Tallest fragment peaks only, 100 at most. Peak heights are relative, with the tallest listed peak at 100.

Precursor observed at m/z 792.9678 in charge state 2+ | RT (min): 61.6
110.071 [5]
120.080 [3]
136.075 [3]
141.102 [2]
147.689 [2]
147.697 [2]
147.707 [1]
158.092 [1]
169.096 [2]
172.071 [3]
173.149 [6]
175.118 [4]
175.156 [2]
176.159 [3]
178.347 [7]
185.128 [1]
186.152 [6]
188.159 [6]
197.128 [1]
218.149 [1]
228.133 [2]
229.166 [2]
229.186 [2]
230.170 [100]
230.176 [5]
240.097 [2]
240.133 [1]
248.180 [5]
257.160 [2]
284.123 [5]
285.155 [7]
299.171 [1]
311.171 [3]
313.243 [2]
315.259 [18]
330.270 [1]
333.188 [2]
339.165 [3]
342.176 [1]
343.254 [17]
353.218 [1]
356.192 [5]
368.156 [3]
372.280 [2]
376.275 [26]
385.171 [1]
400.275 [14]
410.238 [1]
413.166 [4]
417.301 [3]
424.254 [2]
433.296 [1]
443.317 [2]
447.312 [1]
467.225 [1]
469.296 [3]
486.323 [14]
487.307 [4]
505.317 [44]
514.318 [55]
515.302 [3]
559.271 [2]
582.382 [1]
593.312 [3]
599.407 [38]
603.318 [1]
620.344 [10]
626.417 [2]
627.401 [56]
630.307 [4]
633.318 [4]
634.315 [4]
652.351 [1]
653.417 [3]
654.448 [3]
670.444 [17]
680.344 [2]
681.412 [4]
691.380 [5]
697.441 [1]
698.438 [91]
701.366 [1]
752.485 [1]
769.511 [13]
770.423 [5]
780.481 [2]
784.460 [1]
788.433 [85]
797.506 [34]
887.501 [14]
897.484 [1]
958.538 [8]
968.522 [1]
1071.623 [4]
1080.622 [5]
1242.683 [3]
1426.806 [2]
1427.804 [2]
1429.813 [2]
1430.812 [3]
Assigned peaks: 141.102 = internal PA-CO, 169.096 = internal PA, 172.071 = internal GN, 185.128 = internal LA, 197.128 = internal VP, 228.133 = internal NL, 230.170 = intact tag, 284.123 = internal PAD, 285.155 = internal GNL, 299.171 = internal NLA, 315.259 = a1, 343.254 = b1, 356.192 = internal GNLA, 372.280 = a2, 376.275 = y1, 400.275 = b2, 413.166 = internal PADE, 486.323 = a3, 487.307 = y2-H2O, 505.317 = y2, 514.318 = b3, 599.407 = a4, 603.318 = y3-NH3, 620.344 = y3, 627.401 = b4, 670.444 = a5, 681.412 = b5-NH3, 691.380 = y4, 698.438 = b5, 769.511 = a6, 770.423 = y5-H2O, 780.481 = b6-NH3, 784.460 = precursor-NH3++, 788.433 = y5, 797.506 = b6, 887.501 = y6, 958.538 = y7, 1071.623 = y8, 1080.622 = b9, 1242.683 = y10
Best match: (tmt)-LGNLAVPADEK(tmt) (99%)
Mods: a TMT 6/10/11-plex tag on the N-terminus and a TMT 6/10/11-plex tag on K11
Chemical formula: C65[13C]8H123N15[15N]2O21
Explained intensity: 82%
Protein: Alsin (ALS2, Q96Q42)
Organism: Homo sapiens
Residues the ladder does not order: none

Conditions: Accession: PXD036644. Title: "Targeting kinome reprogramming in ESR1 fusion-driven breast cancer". The study covers Homo sapiens and Mus musculus. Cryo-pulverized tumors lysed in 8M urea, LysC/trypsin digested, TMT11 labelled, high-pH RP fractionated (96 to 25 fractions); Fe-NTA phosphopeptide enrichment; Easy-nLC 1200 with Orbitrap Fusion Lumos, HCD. Sample conditions: material: patient-derived xenograft tumor; clinical group: ER-positive breast cancer; fraction: 05. Cleaved with trypsin. MS/MS fragmentation: HCD.